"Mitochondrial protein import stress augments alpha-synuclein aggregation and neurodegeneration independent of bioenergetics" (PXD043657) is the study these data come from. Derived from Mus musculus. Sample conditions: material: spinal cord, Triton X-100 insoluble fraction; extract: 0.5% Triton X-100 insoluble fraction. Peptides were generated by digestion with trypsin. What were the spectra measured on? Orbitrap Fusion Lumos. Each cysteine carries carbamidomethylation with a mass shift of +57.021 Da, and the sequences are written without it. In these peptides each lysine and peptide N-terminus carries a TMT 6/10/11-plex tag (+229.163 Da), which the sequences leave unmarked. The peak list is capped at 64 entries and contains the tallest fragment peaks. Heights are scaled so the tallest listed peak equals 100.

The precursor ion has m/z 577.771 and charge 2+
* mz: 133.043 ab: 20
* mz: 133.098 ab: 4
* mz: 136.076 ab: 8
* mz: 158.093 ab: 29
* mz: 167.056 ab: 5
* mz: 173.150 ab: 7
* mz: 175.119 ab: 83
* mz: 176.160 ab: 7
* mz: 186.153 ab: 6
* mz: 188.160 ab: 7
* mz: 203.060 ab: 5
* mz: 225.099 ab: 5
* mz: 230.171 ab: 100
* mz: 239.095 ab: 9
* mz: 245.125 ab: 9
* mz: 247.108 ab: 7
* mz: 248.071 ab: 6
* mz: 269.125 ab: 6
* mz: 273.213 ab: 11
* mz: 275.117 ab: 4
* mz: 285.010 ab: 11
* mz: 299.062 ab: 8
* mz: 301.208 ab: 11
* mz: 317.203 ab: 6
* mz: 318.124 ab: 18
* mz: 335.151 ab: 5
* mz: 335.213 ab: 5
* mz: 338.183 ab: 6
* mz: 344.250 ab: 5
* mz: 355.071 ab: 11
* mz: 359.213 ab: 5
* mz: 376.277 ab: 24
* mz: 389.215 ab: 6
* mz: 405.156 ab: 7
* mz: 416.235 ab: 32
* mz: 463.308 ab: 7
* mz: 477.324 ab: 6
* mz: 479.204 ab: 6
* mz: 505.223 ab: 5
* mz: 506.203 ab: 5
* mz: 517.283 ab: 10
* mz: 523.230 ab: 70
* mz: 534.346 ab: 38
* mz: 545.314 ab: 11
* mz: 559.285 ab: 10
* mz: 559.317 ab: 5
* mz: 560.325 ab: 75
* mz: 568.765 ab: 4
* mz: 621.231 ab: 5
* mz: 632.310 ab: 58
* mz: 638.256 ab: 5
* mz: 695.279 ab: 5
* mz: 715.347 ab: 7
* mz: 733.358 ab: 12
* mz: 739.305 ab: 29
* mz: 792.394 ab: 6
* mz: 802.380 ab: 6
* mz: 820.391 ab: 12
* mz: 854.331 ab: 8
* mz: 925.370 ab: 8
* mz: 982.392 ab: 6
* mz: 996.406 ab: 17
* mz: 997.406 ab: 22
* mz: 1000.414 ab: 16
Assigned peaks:
y1	175.119
y2	335.151
y4	523.230
y5	638.256
y6	739.305
y7	854.331
b1	301.208
b2	416.235
b3	517.283
b4	632.310
b5	733.358
b6	820.391
y1-NH3	158.093
y2-NH3	318.124
y3-NH3	405.156
y4-H2O	505.223
y4-NH3	506.203
y5-NH3	621.231
b5-H2O	715.347
b6-H2O	802.380
a1	273.213
a6	792.394
precursor-H2O(2+)	568.765
internal SC	248.071
imm C(cam)	133.043
intact tag	230.171
Match: ADTDTSCR (confidence 0.99)
Modifications: only the fixed ones
Calculated mass: 1153.5236 Da
Intensity explained: 58%
Cleavages seen: 7 of 7
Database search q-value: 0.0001
Protein match: IQ motif and SEC7 domain-containing protein 1 (Iqsec1, Q8R0S2)
Protein positions: 351-358
Organism: Mus musculus
Neutral mass: 1153.527 Da